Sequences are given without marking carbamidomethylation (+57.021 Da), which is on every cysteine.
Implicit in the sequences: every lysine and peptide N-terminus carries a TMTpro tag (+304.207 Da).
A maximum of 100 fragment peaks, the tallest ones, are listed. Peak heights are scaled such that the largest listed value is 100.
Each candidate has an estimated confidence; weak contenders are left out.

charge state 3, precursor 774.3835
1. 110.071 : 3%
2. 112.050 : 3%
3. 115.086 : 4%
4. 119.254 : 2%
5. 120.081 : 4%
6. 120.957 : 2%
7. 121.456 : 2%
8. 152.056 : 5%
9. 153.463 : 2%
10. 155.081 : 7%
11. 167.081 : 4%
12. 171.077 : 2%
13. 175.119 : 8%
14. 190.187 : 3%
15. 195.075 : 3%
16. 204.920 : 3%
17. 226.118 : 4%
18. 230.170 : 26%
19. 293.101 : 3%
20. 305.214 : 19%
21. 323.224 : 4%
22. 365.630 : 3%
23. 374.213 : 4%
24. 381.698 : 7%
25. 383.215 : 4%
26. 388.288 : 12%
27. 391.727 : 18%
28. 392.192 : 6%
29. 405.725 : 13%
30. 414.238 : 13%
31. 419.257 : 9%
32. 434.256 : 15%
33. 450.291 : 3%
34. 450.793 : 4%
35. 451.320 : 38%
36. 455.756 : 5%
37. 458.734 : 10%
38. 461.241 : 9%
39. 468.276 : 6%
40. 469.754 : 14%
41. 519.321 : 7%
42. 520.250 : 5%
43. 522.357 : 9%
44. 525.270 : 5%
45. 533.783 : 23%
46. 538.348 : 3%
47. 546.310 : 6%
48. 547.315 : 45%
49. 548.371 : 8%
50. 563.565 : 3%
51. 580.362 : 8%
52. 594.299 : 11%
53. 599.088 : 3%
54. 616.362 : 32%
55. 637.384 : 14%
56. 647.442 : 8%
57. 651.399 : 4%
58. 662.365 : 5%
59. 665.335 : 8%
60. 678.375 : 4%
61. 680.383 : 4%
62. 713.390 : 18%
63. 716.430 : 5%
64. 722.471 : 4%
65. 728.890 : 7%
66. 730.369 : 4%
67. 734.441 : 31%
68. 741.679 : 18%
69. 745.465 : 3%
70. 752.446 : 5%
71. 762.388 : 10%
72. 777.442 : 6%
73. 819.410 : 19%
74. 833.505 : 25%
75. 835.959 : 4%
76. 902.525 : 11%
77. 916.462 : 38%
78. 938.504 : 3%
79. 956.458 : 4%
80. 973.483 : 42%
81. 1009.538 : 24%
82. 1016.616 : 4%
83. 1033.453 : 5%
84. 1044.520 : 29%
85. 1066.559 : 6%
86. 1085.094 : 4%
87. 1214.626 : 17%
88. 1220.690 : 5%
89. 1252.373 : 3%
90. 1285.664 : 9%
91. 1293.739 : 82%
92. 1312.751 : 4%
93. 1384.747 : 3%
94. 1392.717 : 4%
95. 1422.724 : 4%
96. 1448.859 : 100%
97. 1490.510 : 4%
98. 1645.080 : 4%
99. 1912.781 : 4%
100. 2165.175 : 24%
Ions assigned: b2 (547.315); y11 (973.483); y10 (916.462); y12 (1044.520); b7-H3PO4 (1009.538); tag ion (305.214); y9 (819.410); b4-H3PO4 (713.390); y14 (1214.626); y6 (594.299); y8 (762.388); y10 2+ (458.734); b1 (419.257); y15 (1285.664); y1 (175.119); y7 (665.335); y8 2+ (381.698); a2 (519.321); b8-H3PO4 (1066.559); y5-NH3 (520.250); y4 (374.213); internal AGP (226.118); y11-NH3 (956.458); b6-H3PO4 (938.504)
Peptide: NQPS[+79.9663]PQAGLAGPGPAGYGAAR (confidence 99%)
PTMs: phosphorylation on S4
Molecular formula: C91[13C]7H155N28[15N]2O33P
Monoisotopic mass: 2320.1286 Da
Bond coverage: 13 of 20
From protein: Synaptojanin-1 (Synj1, Q8CHC4)
Location: 1172-1192
Residues whose order the peaks leave open: P3-Q6, G8-L9, G16-Y17, G18-A20

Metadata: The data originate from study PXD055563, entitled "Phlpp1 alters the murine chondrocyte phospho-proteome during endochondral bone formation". Origin (species): Mus musculus. The study asks whether the phosphatases Phlpp1 and Phlpp2 regulate endochondral ossification and how their loss changes chondrocyte signaling. Chondrocytes from wild type, Phlpp1-/-, Phlpp2-/- and Phlpp1/2 double knockout mice were profiled by TMTpro-multiplexed total and phospho-proteomics, alongside transcriptomics. Proteins were cut into peptides with trypsin. Mass spectrometer: Orbitrap Fusion Lumos.